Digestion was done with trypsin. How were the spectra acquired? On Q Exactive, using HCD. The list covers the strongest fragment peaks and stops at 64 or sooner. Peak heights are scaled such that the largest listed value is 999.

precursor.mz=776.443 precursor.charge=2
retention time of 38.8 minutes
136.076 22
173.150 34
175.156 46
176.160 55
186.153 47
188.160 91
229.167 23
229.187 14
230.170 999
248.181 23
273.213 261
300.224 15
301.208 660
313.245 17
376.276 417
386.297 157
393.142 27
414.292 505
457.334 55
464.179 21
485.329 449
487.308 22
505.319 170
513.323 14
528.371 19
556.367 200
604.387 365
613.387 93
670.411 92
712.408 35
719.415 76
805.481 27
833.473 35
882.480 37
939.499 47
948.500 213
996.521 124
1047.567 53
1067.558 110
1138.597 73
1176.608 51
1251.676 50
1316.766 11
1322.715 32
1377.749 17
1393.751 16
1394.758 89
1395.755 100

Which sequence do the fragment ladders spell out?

Precursor: m/z 776.443; charge: 2+; neutral mass: 1550.871 Da.

Take water plus a proton (19.018) as the start and read the y series from the C-terminus:
y1 376.276: +357.258 = K(+229.16)
y2 505.319: +129.043 = E
y3 604.387: +99.068 = V
y4 719.415: +115.028 = D
y5 882.480: +163.065 = Y
y6 939.499: +57.019 = G
y7 996.521: +57.022 = G
y8 1067.558: +71.037 = A
y9 1138.597: +71.039 = A
y10 1251.676: +113.079 = L/I
What is left from the last y ion to MH+: 300.20 = A with the terminal +229.16

For the b series, read from the N-terminus and start from a proton (1.007):
b1 301.208: +300.201 = A with the terminal +229.16
b2 414.292: +113.084 = L/I
b3 485.329: +71.037 = A
b4 556.367: +71.038 = A
b5 613.387: +57.020 = G
b6 670.411: +57.024 = G
b7 833.473: +163.062 = Y
b8 948.500: +115.027 = D
b9 1047.567: +99.067 = V
b10 1176.608: +129.041 = E
(MH+ - H2O) less the final b ion: 357.26 = K(+229.16)

Spectrum assigned to (tmt)-ALAAGGYDVEK(tmt) (calc. 1550.871 Da). The steps do not tell L from I, so the letters chosen there are not shown by the ladders.

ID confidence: very strong
Peaks accounted for:
136.08  Imm-Y
230.17  tag ion
273.21  a1
301.21  b1
376.28  y1
386.30  a2
393.14  int(GGYD)
414.29  b2
457.33  a3
485.33  b3
487.31  y2-18
505.32  y2
528.37  a4
556.37  b4
604.39  y3
613.39  b5
670.41  b6
719.42  y4
805.48  a7
833.47  b7
882.48  y5
939.50  y6
948.50  b8
996.52  y7
1047.57  b9
1067.56  y8
1138.60  y9
1176.61  b10
1251.68  y10